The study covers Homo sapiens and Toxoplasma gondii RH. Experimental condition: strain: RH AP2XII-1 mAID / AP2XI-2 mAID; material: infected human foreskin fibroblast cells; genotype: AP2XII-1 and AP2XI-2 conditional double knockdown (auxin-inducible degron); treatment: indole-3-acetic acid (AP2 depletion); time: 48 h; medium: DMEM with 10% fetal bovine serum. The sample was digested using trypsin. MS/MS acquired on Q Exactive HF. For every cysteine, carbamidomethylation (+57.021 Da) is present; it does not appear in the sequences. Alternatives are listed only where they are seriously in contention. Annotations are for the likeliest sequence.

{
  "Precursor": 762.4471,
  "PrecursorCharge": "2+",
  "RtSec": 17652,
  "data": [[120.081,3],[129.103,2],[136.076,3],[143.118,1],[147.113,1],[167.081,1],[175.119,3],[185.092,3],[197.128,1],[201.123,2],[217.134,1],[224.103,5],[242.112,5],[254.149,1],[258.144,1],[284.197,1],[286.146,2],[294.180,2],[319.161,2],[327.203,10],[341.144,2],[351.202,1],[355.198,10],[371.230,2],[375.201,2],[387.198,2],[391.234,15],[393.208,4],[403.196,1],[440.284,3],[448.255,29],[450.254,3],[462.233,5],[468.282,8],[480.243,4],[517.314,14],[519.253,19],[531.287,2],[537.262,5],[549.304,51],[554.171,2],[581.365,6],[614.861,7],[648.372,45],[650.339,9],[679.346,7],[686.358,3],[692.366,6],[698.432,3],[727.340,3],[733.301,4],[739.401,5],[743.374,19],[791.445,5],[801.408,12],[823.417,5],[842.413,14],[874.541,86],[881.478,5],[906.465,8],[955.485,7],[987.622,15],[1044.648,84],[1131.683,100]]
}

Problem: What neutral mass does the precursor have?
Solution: Multiplying (m/z − 1.00728) by 2 gives a neutral mass of 1522.880 Da.

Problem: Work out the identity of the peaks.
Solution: 1131.683: y(11) | 874.541: y(8) | 1044.648: y(10) | 549.304: y(5) | 648.372: y(6) | 448.255: y(4) | 519.253: b(6)-H2O | 391.234: y(3) | 987.622: y(9) | 355.198: PSGL internal | 650.339: b(7) | 468.282: PSGLL internal | 614.861: y(12) 2+ | 581.365: PSGLLL internal | 462.233: b(5)-H2O | 224.103: PSG-H2O internal | 242.112: PSG internal | 537.262: b(6) | 480.243: b(5) | 393.208: b(4) | 120.081: Imm-F | 185.092: PS internal | 531.287: y(5)-H2O | 129.103: y(1)-H2O | 375.201: b(4)-H2O | 371.230: SGLL internal | 294.180: y(2) | 201.123: VT internal | 147.113: y(1) | 284.197: GLL internal | 197.128: a(2) | 258.144: SGL internal | 403.196: TGPF internal | 167.081: PS-H2O internal

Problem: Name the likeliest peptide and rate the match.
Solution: (pyro)-QLAPSGLLLVTGPFK
Match probability: 0.99

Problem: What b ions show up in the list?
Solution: b4, b5, b6 and b7.

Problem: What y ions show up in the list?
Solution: y1, y2, y3, y4, y5, y6, y8, y9, y10, y11 and y12.